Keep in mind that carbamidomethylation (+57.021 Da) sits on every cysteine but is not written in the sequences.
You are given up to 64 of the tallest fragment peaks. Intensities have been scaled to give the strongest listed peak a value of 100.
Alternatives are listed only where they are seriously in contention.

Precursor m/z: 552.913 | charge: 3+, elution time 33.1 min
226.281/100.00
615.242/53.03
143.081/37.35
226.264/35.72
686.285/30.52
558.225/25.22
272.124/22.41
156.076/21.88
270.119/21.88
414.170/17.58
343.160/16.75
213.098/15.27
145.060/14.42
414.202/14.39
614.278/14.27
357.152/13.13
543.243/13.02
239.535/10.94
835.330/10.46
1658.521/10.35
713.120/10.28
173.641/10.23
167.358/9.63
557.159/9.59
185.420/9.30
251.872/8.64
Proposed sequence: AAEAAEAAASGAAGGSGSGGH, probability 99%
Explained intensity: 60% | Bonds covered: 14 of 20 | Protein: non-specific serine/threonine protein kinase (CHLRE_14g619166v5, A0A2K3CXV1) | Protein positions: 302-322 | Precursor neutral mass: 1655.717 Da | Order not fixed by the main ion series: A8-A12, G15-S16
Peak annotations: 143.081: b(2), 145.060: internal-SG, 156.076: y(1), 213.098: y(2), 270.119: y(3), 272.124: b(3), 343.160: b(4), 357.152: y(4), 414.170: y(5), 414.202: b(5), 543.243: b(6), 558.225: y(7), 614.278: b(7), 615.242: y(8), 686.285: y(9)

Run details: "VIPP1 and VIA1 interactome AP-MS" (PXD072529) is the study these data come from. The study's record names Synechocystis sp. PCC 6803 and Chlamydomonas reinhardtii. Recorded for this sample: extract: co-immunoprecipitation eluate, in-gel trypsin digest. The sample was digested using trypsin. The experiment used HCD for fragmentation.